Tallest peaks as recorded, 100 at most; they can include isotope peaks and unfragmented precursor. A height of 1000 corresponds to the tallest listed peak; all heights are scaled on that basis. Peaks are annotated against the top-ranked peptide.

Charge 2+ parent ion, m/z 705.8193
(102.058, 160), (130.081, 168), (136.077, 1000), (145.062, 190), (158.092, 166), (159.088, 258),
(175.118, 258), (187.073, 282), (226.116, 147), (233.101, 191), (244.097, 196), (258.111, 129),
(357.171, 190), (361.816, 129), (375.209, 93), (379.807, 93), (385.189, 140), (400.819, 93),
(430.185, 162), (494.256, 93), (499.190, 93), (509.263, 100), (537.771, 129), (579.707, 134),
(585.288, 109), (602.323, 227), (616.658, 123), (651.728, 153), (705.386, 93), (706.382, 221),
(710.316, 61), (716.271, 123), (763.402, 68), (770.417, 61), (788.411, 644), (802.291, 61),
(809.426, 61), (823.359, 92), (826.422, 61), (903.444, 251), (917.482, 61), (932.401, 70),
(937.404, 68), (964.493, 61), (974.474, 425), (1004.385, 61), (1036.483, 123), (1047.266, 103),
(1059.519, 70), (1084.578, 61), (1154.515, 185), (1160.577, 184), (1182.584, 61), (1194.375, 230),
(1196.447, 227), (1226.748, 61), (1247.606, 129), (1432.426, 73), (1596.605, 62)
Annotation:
  175.12 y1 +R
  602.32 y5
  788.41 y6 +W
  903.44 y7 +D
  974.47 y8 +A
  158.09 y1-NH3
  585.29 y5-NH3
  258.11 internal GEA
  136.08 imm Y
Assignment: YSGEADWNEIAR (90%)
Matched intensity: 34%
Source protein: tRNA-dihydrouridine synthase (Cgl2570, Q8NMK3)
Taxon: Corynebacterium glutamicum

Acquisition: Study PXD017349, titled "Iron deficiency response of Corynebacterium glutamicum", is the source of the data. Origin (species): Corynebacterium glutamicum ATCC 13032. The sample: strain: ATCC 13032; genotype: wild type; material: cells; medium: glucose minimal medium; time: late exponential phase; treatment: regular iron; dose: 36 µM iron. Digest: trypsin. Which instrument? TripleTOF 6600.